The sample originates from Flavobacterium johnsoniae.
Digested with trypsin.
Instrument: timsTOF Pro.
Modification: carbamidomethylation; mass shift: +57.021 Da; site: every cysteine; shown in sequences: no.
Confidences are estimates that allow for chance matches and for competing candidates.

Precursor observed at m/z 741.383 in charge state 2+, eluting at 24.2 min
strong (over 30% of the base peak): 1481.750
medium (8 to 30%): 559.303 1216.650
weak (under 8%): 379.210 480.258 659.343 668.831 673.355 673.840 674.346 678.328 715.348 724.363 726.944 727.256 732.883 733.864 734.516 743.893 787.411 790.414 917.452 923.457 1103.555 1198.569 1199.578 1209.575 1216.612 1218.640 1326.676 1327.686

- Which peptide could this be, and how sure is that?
  HQITNTIDFQHK
Confidence: 99%

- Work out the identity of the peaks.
  379.210 [b_3], 480.258 [b_4], 559.303 [y_4], 678.328 [b_6-NH3], 787.411 [y_6], 790.414 [b_7-H2O], 923.457 [b_8], 1103.555 [y_9], 1198.569 [b_10], 1199.578 [b_10 isotope], 1216.650 [y_10], 1326.676 [y_11-H2O], 1327.686 [y_11-NH3], 1481.750 [parent]